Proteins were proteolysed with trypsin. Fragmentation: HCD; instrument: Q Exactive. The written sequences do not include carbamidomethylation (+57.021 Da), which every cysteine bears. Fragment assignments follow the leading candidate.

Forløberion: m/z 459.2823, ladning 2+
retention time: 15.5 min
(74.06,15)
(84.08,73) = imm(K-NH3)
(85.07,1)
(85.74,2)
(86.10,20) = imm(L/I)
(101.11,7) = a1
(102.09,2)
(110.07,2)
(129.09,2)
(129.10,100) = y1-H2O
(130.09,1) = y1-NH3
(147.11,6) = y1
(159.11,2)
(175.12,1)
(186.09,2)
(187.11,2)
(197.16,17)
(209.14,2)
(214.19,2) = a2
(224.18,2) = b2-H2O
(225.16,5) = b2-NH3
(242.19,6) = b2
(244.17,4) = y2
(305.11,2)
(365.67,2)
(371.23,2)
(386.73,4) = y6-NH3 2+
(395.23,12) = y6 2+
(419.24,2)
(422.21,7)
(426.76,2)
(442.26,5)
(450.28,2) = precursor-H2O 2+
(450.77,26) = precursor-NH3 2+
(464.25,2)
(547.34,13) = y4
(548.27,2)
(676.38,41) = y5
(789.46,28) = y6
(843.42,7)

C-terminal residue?
Residue: lysine (K).

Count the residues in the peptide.
It contains 7 residues.

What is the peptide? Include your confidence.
{"KIEFRPK": "99%"}

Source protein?
Cytochrome c1, heme protein, mitochondrial (PSYICH_LOCUS10182, A0A9P0D3K0), residues 299 to 305.